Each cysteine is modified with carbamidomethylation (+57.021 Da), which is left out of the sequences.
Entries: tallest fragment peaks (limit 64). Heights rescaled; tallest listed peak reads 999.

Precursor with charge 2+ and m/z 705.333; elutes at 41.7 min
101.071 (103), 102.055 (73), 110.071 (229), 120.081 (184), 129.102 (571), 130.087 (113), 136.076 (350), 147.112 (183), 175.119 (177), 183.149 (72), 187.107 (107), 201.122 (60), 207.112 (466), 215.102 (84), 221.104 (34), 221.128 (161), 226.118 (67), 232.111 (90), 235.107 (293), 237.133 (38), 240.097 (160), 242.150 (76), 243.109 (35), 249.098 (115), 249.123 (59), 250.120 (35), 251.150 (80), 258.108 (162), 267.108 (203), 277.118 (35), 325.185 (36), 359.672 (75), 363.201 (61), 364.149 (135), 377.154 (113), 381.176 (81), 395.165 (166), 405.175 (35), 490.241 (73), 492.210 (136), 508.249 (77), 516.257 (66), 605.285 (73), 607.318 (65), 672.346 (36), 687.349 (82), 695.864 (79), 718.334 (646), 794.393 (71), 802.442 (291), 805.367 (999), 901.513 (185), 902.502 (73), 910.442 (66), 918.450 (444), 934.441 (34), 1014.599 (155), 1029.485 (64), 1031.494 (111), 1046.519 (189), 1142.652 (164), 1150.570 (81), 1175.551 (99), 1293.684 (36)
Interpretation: SFEQLSPEESTR
Reliability: 99%
Modified residues: none
Monoisotopic mass: 1408.6470 Da
Intensity explained: 49%
Cleavages seen: 7 of 11
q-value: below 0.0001
From protein: Reticulocalbin-3 (A0A7M7LMU0)
Protein positions: 103-114
Organism: Nasonia vitripennis
Order not fixed by the main ion series: S1-F2, P7-E9, S10-T11
Matched peaks: [(101.071, "immonium Q"), (102.055, "immonium E"), (120.081, "immonium F"), (175.119, "y1"), (201.122, "int(LS)"), (207.112, "a2"), (235.107, "b2"), (240.097, "int(EQ-H2O)"), (242.150, "int(QL)"), (249.123, "int(FE-CO)"), (258.108, "int(EQ)"), (277.118, "int(FE)"), (359.672, "y6++"), (363.201, "y3"), (364.149, "b3"), (405.175, "int(FEQ)"), (492.210, "b4"), (605.285, "b5"), (718.334, "y6"), (805.367, "y7"), (918.450, "y8"), (1029.485, "y9-NH3"), (1175.551, "y10")]

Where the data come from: The sample is from Nasonia vitripennis. Proteins were subjected to digestion with trypsin. The measurements were made on Q Exactive HF.